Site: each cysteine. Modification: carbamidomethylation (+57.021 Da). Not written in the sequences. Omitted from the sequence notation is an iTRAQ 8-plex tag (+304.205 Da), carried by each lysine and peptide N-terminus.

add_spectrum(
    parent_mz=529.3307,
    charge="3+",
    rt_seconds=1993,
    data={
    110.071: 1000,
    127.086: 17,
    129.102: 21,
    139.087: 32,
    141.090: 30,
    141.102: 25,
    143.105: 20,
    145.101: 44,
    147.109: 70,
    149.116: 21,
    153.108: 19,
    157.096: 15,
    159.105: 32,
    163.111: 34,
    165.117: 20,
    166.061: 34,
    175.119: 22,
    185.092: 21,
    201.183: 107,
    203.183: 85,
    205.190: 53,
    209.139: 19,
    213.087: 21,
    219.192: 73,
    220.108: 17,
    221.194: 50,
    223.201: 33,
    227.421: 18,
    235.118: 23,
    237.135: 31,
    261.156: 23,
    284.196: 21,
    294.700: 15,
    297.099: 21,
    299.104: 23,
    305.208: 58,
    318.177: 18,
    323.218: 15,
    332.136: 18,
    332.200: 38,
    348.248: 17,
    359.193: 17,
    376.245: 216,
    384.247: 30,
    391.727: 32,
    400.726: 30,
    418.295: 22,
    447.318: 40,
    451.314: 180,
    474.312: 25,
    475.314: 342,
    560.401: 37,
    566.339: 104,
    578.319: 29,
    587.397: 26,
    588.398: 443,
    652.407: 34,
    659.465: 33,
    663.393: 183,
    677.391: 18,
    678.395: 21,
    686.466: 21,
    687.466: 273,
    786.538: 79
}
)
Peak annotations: 451.314 (y1); 566.339 (y2); 663.393 (y3); 332.200 (y3^2); 400.726 (y4^2); 376.245 (b1); 475.314 (b2); 588.398 (b3); 687.466 (b4); 786.538 (b5); 391.727 (y4-H2O^2); 348.248 (a1); 447.318 (a2); 560.401 (a3); 659.465 (a4); 185.092 (internal PD-CO); 213.087 (internal PD); 235.118 (internal HP); 110.071 (imm H); 305.208 (intact tag)
Best candidate: AVLVVHPDK
Estimated probability: 0.99
Next best: none found
Mods: only the fixed ones
Formula: C59[13C]14H124N18[15N]2O18
Share of listed intensity explained: 70%
Bonds covered: 8 of 8
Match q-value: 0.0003
Order not shown by the fragments: none

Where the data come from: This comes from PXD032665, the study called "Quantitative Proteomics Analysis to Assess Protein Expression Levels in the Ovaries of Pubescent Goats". In terms of species, the sample is from Capra hircus. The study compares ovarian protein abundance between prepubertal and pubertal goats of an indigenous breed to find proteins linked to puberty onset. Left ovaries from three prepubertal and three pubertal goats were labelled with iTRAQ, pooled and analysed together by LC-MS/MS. The sample: strain: Anhui white goat; material: ovary; itraq mix: prepubertal and pubertal ovaries. Proteolytic enzyme: trypsin. These spectra were measured on Q Exactive HF.